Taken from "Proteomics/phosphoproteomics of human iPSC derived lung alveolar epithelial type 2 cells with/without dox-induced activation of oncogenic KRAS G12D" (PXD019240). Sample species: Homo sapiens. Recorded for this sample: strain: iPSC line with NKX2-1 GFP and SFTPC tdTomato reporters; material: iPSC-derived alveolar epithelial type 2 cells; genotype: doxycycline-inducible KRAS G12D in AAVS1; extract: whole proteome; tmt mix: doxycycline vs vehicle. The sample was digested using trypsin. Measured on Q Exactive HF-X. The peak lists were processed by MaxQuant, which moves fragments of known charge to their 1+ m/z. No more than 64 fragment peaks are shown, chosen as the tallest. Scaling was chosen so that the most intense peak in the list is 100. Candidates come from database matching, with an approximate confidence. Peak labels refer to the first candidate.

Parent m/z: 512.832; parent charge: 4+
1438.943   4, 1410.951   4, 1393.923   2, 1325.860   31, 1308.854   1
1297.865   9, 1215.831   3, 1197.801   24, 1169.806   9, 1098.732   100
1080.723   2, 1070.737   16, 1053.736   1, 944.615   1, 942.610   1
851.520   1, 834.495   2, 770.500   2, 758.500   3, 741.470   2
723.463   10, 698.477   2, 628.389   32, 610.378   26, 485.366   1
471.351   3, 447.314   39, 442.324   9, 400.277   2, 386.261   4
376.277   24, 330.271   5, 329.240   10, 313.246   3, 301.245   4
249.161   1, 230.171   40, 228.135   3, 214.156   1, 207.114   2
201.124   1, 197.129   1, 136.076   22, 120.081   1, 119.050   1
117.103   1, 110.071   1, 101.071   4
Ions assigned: 376.277 = y1 +K(tmt), 447.314 = y2 +A, 610.378 = y3 +Y, 723.463 = y4 +L, 851.520 = y5 +Q, 329.240 = b1 +(tmt)-V, 442.324 = b2 +L, 628.389 = b4 +AD, 741.470 = b5 +L, 1098.732 = b6 +K(tmt), 1197.801 = b7 +V, 1325.860 = b8 +Q, 1438.943 = b9 +L, 834.495 = y5-NH3, 1080.723 = b6-H2O, 301.245 = a1, 485.366 = a3, 1070.737 = a6, 1169.806 = a7, 1297.865 = a8, 1410.951 = a9, 228.135 = internal VQ, 471.351 = internal LK(tmt), 698.477 = internal LK(tmt)VQ, 101.071 = imm(Q), 136.076 = imm(Y), 230.171 = cleaved tag
Likeliest peptide: (tmt)-VLADLK(tmt)VQLYAK(tmt) 99%
Modified residues: a TMT 6/10/11-plex tag on the N-terminus, a TMT 6/10/11-plex tag on K6 and a TMT 6/10/11-plex tag on K12
Elemental formula: C88[13C]12H169N18[15N]3O23
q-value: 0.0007
Protein's organism: Homo sapiens
Residues the ladder does not order: A3-D4